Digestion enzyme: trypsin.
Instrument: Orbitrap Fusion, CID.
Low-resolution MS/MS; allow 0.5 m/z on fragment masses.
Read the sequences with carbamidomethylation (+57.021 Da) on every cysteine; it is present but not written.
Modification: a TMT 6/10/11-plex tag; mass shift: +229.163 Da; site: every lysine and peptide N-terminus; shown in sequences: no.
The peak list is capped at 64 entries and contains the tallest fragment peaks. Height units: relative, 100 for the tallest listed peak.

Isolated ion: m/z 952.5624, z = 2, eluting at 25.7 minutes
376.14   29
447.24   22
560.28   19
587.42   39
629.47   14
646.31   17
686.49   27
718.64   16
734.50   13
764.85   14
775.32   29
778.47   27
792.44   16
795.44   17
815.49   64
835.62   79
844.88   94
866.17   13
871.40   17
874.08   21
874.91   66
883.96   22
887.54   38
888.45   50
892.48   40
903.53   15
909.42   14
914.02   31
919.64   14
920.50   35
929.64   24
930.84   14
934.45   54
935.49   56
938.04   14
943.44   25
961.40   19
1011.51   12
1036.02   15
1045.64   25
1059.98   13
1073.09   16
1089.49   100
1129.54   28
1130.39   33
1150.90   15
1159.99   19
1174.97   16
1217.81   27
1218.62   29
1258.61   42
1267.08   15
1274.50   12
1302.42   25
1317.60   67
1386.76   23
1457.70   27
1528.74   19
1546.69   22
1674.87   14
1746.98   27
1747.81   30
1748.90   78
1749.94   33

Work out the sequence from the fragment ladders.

The 2+ precursor at m/z 952.5624 corresponds to a neutral mass of 1903.110 Da.

y-ion ladder, read starting at the C-terminus, from H2O plus a proton (19.018):
y1 376.14: +357.12 = K(+229.16)
y2 447.24: +71.10 = A
y4 646.31: +199.07 = a gap that could be A + Q
y5 775.32: +129.01 = E
y 961.40: +186.08 = a gap that could be W, or A + D, or E + G, or S + V
y 1089.49: +128.09 = a gap that could be Q, or A + G
y 1218.62: +129.13 = E
y 1317.60: +98.98 = V
Intact peptide (MH+) less the final y ion: 586.52 = K(+229.16) with the terminal +229.16

b ions in order from the N-terminus, measured from a proton (1.007):
b1 587.42: +586.41 = K(+229.16) with the terminal +229.16
b2 686.49: +99.07 = V
b3 815.49: +129.00 = E
b 1129.54: +314.05 = a gap that could be Q + W
b 1258.61: +129.07 = E
b 1386.76: +128.15 = Q
b 1457.70: +70.94 = A
b 1528.74: +71.04 = A
MH+ - H2O - last b ion: 357.37 = K(+229.16)

Putting the steps together: KVE<gap 128.09><gap 186.08>EQAAK. This is not a full sequence.

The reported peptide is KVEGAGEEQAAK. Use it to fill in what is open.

128.09: GA, 128.059 by calculation
186.08: GE, 186.064 by calculation
Calculated mass 1903.098 Da; observed 1903.110 Da.

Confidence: 90%
Fragment matches:
mz,ion
376.14,y1
447.24,y2
587.42,b1
646.31,y4
686.49,b2
764.85,b11 2+
775.32,y5
815.49,b3
961.40,y7
1089.49,y9
1129.54,b7
1218.62,y10
1258.61,b8
1317.60,y11
1386.76,b9
1457.70,b10
1528.74,b11